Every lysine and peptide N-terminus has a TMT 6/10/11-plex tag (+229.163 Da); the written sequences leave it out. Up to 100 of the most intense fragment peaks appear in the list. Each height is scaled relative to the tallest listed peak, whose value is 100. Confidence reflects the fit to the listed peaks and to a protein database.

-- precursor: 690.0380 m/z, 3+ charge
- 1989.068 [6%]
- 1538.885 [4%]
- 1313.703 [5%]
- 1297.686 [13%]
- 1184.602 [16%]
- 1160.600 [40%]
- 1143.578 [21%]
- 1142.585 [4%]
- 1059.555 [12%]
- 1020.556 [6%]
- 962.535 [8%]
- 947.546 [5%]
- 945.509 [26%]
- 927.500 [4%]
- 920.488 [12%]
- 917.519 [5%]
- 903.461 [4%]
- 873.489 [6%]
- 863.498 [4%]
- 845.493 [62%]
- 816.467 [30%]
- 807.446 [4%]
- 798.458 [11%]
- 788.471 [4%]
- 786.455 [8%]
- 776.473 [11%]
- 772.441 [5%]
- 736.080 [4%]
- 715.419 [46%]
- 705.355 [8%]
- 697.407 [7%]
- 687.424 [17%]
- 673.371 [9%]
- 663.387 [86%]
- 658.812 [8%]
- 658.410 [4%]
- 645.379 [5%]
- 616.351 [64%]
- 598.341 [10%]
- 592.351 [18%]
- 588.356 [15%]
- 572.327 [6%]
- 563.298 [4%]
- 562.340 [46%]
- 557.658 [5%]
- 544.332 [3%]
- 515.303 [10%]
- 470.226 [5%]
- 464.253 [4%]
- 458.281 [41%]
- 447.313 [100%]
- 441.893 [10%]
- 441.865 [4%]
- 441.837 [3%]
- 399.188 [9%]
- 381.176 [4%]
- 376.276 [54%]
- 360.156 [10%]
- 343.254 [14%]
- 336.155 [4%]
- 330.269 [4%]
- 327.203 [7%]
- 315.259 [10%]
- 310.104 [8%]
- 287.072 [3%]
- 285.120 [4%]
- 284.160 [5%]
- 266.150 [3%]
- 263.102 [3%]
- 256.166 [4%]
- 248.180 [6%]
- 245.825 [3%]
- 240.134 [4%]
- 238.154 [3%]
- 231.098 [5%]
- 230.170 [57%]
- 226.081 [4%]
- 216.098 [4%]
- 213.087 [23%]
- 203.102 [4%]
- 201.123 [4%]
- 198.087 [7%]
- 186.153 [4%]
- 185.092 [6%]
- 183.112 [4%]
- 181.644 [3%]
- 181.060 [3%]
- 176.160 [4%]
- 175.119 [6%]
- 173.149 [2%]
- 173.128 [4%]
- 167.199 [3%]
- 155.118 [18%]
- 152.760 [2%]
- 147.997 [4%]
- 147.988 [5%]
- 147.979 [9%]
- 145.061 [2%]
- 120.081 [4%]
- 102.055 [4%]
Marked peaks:
447.313  y2
663.387  y4
845.493  y6-H2O
230.170  cleaved tag
376.276  y1
562.340  y3
343.254  b1
798.458  b6-NH3
776.473  y5
315.259  a1
598.341  b4-NH3
697.407  b5-NH3
645.379  y4-H2O
927.500  b7-NH3
102.055  immonium E
863.498  y6
544.332  y3-H2O
Top candidate: INGTVTENM(ox)SLTDAK
ID confidence: 99%
Modified residues: oxidation on M9 | Mass error: -0.1 ppm | Bonds covered: 7 of 14 | Protein match: Tight junction protein 1 (TJP1, O97758) | Protein's organism: Canis lupus

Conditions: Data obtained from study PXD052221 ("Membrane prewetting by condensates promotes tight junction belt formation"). The specimen is from Canis lupus familiaris. APEX2 biotin-phenol labelling, SP3 digestion with trypsin, TMT10plex labelling, high-pH fractionation into 6 fractions, nanoLC on Orbitrap Fusion Lumos, data-dependent acquisition. Digestion: trypsin. MS instrument: Orbitrap Fusion Lumos.